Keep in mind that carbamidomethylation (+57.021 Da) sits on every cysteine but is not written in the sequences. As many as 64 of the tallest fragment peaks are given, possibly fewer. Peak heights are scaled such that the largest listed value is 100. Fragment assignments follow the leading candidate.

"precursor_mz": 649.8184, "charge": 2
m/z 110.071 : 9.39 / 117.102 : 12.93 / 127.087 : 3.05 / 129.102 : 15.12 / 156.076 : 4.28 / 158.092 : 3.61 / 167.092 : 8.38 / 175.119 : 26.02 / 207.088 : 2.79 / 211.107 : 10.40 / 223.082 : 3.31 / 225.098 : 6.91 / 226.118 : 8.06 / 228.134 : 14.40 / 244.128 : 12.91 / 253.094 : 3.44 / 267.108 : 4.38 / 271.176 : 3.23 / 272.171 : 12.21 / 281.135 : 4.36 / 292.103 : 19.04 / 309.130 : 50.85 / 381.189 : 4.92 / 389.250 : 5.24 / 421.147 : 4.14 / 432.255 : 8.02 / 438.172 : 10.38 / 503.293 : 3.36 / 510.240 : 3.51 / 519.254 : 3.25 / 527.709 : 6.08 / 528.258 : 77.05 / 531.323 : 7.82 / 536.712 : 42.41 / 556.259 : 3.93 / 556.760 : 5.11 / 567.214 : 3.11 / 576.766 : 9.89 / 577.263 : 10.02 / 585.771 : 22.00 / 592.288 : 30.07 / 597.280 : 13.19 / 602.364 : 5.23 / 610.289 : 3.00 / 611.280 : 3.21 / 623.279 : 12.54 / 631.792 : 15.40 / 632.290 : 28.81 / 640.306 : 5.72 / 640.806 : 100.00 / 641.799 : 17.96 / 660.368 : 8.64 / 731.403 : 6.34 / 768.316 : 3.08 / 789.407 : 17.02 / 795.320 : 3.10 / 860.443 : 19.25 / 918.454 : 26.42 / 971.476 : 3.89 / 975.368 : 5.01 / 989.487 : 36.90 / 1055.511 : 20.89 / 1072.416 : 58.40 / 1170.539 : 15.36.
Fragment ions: [(175.119, "y1"), (432.255, "y4"), (531.323, "y5"), (660.368, "y6"), (789.407, "y7"), (918.454, "y8"), (1055.511, "y9"), (528.258, "y9(2+)"), (1170.539, "y10"), (585.771, "y10(2+)"), (244.128, "b2"), (381.189, "b3"), (768.316, "b6"), (158.092, "y1-NH3"), (271.176, "y2-NH3"), (519.254, "y9-H2O(2+)"), (576.766, "y10-H2O(2+)"), (577.263, "y10-NH3(2+)"), (226.118, "b2-H2O"), (225.098, "N[Deamidated]H-CO internal"), (253.094, "N[Deamidated]H internal"), (267.108, "HE internal"), (110.071, "immonium H")]
What it could be:
1. KN[Deamidated]HEEEVGSLR - 99%
Mods: deamidation on N2; Formula: C53H87N17O21; Calculated monoisotopic mass: 1297.6262 Da; Precursor mass error: -3.1 ppm; Backbone bonds with an ion: 8 of 10; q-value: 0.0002; Species: Homo sapiens

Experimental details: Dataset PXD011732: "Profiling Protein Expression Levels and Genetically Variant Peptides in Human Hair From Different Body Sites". Biological source: Homo sapiens. Proteolytic enzyme: trypsin. For these measurements the instrument was Q Exactive and fragmentation was done by HCD.